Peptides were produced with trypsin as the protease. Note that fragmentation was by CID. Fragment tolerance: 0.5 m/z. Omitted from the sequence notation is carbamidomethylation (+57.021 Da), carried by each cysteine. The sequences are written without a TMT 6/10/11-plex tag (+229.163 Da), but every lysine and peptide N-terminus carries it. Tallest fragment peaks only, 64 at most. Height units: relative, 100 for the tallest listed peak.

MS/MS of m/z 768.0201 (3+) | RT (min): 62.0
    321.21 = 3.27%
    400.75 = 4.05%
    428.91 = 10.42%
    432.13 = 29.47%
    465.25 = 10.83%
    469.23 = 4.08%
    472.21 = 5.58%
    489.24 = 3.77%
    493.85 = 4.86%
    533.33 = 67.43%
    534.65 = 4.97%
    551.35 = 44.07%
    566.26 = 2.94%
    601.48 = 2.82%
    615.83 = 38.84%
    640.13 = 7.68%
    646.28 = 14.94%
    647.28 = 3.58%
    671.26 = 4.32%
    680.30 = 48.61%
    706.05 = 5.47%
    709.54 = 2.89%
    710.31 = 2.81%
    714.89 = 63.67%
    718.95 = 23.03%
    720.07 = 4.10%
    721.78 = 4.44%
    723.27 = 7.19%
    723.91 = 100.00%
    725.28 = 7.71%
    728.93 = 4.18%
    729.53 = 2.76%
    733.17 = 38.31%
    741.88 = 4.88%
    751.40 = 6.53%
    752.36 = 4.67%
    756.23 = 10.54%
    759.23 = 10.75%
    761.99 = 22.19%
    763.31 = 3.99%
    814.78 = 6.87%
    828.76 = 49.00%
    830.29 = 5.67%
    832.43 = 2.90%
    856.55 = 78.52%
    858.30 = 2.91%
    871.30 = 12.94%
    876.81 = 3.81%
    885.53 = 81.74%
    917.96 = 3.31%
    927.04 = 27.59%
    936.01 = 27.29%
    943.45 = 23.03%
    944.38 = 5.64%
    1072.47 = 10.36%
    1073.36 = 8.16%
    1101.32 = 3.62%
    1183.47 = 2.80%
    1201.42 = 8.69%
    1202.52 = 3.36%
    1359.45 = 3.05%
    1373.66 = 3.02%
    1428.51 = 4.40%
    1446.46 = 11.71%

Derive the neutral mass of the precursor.
M = (m/z − 1.00728) × 3 = 2301.038 Da.

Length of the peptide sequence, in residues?
17 residues long.

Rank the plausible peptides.
ICHCEGDEESPLITPCR
How sure: 99%

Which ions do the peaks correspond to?
400.75,b4^2
428.91,y7^2
432.13,y3
465.25,b5^2
472.21,y8^2
493.85,b6^2
533.33,y4
551.35,b7^2
601.48,y10^2
615.83,b8^2
640.13,b3
646.28,y5
647.28,y5 M+1
671.26,b9-18^2
680.30,b9^2
714.89,b10-18^2
723.91,b10^2
759.23,y6
761.99,parent-18^3
763.31,b11-18^2
828.76,b12^2
856.55,y7
885.53,b13^2
927.04,b14-18^2
936.01,b14^2
943.45,y8
944.38,y8 M+1
1072.47,y9
1073.36,y9 M+1
1101.32,b7
1183.47,y10-18
1201.42,y10
1202.52,y10 M+1
1359.45,b9
1373.66,y12
1428.51,b10-18
1446.46,b10

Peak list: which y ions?
y3, y4, y5, y6, y7, y8, y9, y10 and y12.

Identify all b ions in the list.
b3, b4, b5, b6, b7, b8, b9, b10, b12, b13 and b14.